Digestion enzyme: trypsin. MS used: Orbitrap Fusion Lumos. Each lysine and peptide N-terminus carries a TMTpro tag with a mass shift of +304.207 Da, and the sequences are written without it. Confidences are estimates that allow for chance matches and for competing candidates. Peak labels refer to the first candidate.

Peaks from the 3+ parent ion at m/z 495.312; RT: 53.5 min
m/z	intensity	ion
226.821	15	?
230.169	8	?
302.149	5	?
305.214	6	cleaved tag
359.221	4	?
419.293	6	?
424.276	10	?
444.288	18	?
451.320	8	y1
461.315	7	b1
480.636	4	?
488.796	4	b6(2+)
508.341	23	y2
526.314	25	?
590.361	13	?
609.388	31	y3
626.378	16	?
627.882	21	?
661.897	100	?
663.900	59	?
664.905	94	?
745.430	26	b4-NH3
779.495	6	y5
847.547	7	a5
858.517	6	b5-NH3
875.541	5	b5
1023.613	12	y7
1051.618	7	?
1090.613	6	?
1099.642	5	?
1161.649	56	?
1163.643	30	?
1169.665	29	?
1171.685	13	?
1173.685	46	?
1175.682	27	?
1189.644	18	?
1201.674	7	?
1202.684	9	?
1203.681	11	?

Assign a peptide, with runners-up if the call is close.
RPFGITGK (prob. 99%)

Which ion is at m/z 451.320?
At m/z 451.320: y1, corresponding to the last residue (K), charge 1+.

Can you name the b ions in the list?
b1, b5 and b6.

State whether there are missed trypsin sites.
Missed sites: 0.